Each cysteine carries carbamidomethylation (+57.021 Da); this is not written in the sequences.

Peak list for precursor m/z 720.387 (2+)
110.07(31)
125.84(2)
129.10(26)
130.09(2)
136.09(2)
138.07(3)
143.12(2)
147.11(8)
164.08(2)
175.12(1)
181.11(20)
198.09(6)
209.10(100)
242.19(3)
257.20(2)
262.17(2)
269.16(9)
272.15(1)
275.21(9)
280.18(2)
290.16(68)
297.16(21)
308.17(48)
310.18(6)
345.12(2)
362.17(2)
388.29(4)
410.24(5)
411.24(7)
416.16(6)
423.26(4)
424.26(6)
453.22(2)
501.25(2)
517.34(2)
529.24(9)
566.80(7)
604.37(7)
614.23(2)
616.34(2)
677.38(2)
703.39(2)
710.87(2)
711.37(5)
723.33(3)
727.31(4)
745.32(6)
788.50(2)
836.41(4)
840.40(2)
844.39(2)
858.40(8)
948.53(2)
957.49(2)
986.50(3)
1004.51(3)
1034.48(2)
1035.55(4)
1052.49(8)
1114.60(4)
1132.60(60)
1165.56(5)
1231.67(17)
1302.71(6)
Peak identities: {"y1": 147.11, "y2": 275.21, "y3": 388.29, "y4": 517.34, "y5": 604.37, "y8": 948.53, "y9": 1035.55, "y10": 1132.60, "y10++": 566.80, "y11": 1231.67, "y11++": 616.34, "y12": 1302.71, "b2": 209.10, "b3": 308.17, "b7": 723.33, "b7++": 362.17, "b8": 836.41, "b10": 1052.49, "b11": 1165.56, "y1-H2O": 129.10, "y1-NH3": 130.09, "y2-H2O": 257.20, "y10-H2O": 1114.60, "b3-H2O": 290.16, "b9-H2O++": 453.22, "b10-H2O": 1034.48, "a2": 181.11, "a3": 280.18, "internal IK": 242.19, "internal PSC": 345.12, "internal PSCA": 416.16, "internal PSCAI": 529.24, "H immonium": 110.07}
Peptide: HAVPSCAISEIKK
Reliability: confident
Mods: only the fixed ones; Theoretical neutral mass: 1438.7602 Da; Cleavages seen: 11 of 12; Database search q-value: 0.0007; Protein match: Transcobalamin 1 (TCN1, A0A0B4UD87); Protein positions: 156-168

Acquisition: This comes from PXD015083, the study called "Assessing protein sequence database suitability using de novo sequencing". The sample: organism: Leucoraja erinacea (little skate); material: ampullae of Lorenzini hydrogel; extract: tryptic digest, MCX solid phase extraction. The digest was prepared with trypsin. Fragmentation | HCD.